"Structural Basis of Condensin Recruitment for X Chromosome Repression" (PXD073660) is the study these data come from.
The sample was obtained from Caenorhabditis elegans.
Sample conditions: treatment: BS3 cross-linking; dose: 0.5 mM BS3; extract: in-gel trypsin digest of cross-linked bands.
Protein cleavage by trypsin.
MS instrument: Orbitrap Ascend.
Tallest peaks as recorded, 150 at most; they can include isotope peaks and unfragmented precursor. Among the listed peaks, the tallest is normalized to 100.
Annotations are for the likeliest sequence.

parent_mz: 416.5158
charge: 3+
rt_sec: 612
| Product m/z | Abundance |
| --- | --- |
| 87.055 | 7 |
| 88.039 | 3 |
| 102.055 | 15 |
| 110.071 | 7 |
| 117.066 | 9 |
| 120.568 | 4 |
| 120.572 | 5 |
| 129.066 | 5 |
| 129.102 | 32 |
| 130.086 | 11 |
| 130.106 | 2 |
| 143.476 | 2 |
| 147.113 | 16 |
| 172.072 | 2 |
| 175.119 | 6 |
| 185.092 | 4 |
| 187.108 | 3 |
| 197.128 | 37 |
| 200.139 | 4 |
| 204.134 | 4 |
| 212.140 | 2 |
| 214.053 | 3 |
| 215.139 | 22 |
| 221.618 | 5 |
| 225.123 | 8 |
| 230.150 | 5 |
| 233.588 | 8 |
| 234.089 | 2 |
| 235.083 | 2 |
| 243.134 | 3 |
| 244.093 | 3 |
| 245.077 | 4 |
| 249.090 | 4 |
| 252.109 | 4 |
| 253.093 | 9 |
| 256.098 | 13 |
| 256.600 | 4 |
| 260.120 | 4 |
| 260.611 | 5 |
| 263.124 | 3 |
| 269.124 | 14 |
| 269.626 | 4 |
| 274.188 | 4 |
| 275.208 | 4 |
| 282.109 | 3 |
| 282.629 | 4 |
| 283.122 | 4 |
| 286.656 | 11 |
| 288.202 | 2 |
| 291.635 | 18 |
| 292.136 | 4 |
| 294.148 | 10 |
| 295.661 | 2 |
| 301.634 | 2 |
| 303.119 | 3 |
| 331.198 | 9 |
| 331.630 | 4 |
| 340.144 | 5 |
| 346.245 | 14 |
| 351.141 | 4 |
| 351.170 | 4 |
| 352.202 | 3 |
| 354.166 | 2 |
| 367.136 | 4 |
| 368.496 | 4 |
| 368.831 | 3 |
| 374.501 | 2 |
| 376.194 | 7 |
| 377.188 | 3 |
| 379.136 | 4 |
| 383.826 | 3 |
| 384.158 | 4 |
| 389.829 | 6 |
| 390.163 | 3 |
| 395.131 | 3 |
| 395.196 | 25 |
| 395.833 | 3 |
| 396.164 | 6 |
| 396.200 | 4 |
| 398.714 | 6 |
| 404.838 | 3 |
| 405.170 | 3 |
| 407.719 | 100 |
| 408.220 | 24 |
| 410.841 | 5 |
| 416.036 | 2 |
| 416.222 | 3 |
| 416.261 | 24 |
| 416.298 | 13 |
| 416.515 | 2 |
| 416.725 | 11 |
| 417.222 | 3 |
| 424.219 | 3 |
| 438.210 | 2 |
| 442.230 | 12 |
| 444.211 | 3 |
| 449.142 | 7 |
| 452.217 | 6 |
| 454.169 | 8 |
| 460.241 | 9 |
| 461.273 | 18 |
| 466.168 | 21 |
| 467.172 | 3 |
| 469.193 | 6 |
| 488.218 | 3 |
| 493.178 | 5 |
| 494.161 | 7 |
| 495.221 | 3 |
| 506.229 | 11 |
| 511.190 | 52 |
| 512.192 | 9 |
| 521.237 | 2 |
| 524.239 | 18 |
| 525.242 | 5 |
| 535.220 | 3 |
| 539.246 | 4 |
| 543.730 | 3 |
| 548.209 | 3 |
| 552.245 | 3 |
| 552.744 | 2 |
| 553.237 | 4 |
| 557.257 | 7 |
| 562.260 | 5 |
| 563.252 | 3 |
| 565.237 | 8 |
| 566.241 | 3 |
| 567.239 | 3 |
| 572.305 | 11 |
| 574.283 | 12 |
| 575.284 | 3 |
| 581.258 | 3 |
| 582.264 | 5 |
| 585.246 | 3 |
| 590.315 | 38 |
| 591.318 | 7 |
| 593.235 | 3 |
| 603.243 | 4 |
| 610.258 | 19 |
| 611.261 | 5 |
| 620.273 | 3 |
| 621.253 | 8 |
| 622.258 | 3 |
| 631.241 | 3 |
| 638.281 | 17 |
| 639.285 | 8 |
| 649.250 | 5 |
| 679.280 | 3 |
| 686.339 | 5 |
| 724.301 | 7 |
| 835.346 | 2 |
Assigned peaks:
147.11	y1
294.15	y2
395.20	y3
524.24	y4
638.28	y5
495.22	y8(2+)
552.25	y9(2+)
368.50	y9(3+)
396.16	b3
511.19	b4
256.10	b4(2+)
610.26	b5
724.30	b6
129.10	y1-18
130.09	y1-17
230.15	y2-64
331.20	y3-64
377.19	y3-18
460.24	y4-64
506.23	y4-18
574.28	y5-64
620.27	y5-18
621.25	y5-17
543.73	y9-17(2+)
379.14	b3-17
493.18	b4-18
494.16	b4-17
593.24	b5-17
117.07	a1
582.26	a5
410.84	prec-17(3+)
416.52	prec(3+)
367.14	int(NHD)
444.21	int(VNET)
87.06	N immonium
88.04	D immonium
102.06	E immonium
110.07	H immonium
130.11	y1-18 M+1
256.60	b4(2+) M+1
368.83	y9(3+) M+1
396.20	y3 M+1
512.19	b4 M+1
525.24	y4 M+1
552.74	y9(2+) M+1
575.28	y5-64 M+1
611.26	b5 M+1
622.26	y5-17 M+1
639.29	y5 M+1
Assignment: [Carbamidomethyl]-SNHDVNETM[Oxidation]K [more likely than not]
Observed mass: 1246.526 Da